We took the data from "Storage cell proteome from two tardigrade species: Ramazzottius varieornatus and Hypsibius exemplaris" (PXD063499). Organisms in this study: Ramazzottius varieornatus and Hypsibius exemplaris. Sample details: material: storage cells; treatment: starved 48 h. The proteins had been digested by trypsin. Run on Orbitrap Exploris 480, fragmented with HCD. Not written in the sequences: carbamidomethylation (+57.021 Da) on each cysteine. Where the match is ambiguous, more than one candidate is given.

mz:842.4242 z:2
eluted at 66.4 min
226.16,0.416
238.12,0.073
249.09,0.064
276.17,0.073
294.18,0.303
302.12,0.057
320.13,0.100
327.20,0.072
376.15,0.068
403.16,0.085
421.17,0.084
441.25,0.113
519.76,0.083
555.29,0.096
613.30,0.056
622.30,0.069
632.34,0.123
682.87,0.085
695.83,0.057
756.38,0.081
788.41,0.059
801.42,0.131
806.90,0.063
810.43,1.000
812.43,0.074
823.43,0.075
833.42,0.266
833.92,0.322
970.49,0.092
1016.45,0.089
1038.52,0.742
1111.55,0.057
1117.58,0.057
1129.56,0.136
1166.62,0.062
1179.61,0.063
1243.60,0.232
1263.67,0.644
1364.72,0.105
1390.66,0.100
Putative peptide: ATM[Oxidation]TPKPESGLNFFK (very high)
Chemical formula: C76H118N18O23S
Monoisotopic mass: 1682.8338 Da
Explained intensity: 89%
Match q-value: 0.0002
Measured neutral mass: 1682.834 Da
Order not fixed by the main ion series: P7-E8, S9-L11, F14-K15
What each peak is: precursor-CH4SO++ 810.43, y9+ 1038.52, y11+ 1263.67, internal-PK 226.16, precursor-H2O++ isotope 833.92, y2+ 294.18, precursor-H2O++ 833.42, b12+ 1243.60, b11+ 1129.56, y11++ 632.34, y3+ 441.25, y12+ 1364.72, b3+ 320.13, b13+ 1390.66, y4+ 555.29, b4-H2O+ 403.16, y12++ 682.87, b4+ 421.17, y9++ 519.76, y13++ 756.38, y7+ 812.43, y2-H2O+ 276.17, internal-TPK 327.20, b12++ 622.30, internal-TM[Oxidation] 249.09, y14++ 806.90, y10+ 1166.62, b11-H2O+ 1111.55, b3-H2O+ 302.12, b13++ 695.83, b12-H2O++ 613.30